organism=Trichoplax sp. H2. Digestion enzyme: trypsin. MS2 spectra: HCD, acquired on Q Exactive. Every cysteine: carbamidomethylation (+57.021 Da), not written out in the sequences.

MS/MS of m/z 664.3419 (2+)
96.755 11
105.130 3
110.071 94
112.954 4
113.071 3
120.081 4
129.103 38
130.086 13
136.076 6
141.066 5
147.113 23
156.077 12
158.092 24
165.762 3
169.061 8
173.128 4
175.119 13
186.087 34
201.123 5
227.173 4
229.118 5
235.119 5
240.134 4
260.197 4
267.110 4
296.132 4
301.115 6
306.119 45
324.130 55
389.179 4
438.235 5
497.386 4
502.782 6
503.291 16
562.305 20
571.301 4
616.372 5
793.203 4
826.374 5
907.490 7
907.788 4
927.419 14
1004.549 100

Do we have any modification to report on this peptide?
None to report.

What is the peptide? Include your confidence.
GEHPYQISLQR 99%

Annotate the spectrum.
110.071 [imm. H] | 136.076 [imm. Y] | 158.092 [y1-NH3] | 169.061 [b2-H2O] | 173.128 [internal IS-CO] | 175.119 [y1] | 201.123 [internal IS] | 235.119 [internal HP] | 267.110 [internal EH] | 296.132 [a3] | 306.119 [b3-H2O] | 324.130 [b3] | 389.179 [internal PYQ] | 502.782 [y8++] | 503.291 [y4] | 562.305 [y9-H2O++] | 571.301 [y9++] | 616.372 [y5] | 907.490 [y7] | 1004.549 [y8]

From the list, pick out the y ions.
y1, y4, y5, y7, y8 and y9.

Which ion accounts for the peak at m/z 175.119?
Ion: y1. m/z: 175.119. Corresponds to the last residue (R), charge 1+.